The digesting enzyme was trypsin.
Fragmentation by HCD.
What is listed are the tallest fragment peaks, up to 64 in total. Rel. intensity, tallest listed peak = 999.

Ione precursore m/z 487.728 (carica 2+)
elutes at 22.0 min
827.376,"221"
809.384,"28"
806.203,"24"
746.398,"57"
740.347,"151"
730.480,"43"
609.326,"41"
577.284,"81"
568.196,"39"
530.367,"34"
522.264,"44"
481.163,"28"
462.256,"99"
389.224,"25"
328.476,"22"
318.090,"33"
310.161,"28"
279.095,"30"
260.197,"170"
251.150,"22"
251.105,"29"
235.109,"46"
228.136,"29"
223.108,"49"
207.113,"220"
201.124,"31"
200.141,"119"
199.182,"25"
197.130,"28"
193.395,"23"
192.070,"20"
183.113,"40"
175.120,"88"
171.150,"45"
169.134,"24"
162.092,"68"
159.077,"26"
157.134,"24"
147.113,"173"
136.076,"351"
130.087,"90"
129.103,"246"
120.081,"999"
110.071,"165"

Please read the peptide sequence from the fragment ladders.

Given a precursor m/z of 487.728 and a charge of 2+, the neutral mass equals 973.441 Da.

y series, read from the C-terminus, starting from water plus a proton (19.018):
y1 147.113: +128.095 = K
y2 260.197: +113.084 = L/I
y4 462.256: +202.059 = a mass that would fit A + M, or D + S
y5 577.284: +115.028 = D
y6 740.347: +163.063 = Y
y7 827.376: +87.029 = S
From the last y ion up to MH+: 147.07 = F

What the steps support is FSYD{202.059}LK; they leave the rest open. L stands for leucine or isoleucine, which have the same mass.

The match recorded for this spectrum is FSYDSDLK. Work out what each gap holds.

SD weighs 202.059, for the gap of 202.059.
Calculated mass 973.439 Da; observed 973.441 Da.

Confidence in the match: 99%
Assigned peaks:
120.08,immonium F
129.10,y1-18
130.09,y1-17
136.08,immonium Y
147.11,y1
207.11,a2
223.11,internal SY-28
235.11,b2
251.11,internal SY
260.20,y2
462.26,y4
577.28,y5
740.35,y6
827.38,y7